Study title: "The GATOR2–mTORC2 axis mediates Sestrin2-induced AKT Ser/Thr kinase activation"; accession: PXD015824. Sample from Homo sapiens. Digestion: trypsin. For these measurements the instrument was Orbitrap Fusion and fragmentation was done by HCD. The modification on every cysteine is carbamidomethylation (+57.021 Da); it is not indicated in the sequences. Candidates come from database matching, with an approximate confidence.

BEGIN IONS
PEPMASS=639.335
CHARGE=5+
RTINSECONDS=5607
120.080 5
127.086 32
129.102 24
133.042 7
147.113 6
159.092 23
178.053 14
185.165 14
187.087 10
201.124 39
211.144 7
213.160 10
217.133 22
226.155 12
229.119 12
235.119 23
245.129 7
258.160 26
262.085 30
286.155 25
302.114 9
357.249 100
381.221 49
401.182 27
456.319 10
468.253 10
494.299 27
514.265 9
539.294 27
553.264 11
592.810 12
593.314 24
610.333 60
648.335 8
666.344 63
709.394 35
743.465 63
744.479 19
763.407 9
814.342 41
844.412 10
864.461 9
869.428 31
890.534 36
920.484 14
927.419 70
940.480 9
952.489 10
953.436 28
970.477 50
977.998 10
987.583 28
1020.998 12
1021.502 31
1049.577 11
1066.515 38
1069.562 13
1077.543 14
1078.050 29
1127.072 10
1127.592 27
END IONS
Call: VWDLAQQVVLSSYRAHAAQVTCVAASPHK (confidence 99%)
PTMs: only the fixed ones
Calculated mass: 3191.6298 Da
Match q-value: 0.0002
Source protein: Methylosome protein WDR77 (WDR77, Q9BQA1)
Position in protein: 151-179
Taxon: Homo sapiens
Stretches of unproven order: V1-W2, A5-V8, S11-Q19, P27-H28
Peak labels: 129.102 y1-H2O; 133.042 Imm-C(cam); 147.113 y1; 159.092 Imm-W; 258.160 a2; 286.155 b2; 381.221 y3; 401.182 b3; 468.253 y4; 514.265 b4; 539.294 y5; 593.314 y6-NH3; 610.333 y6; 709.394 y7; 869.428 y8; 940.480 b8; 953.436 y9-NH3; 970.477 y9; 1020.998 y19²⁺; 1069.562 y10; 1077.543 y20²⁺; 1078.050 y20²⁺ 13C; 1127.072 y21²⁺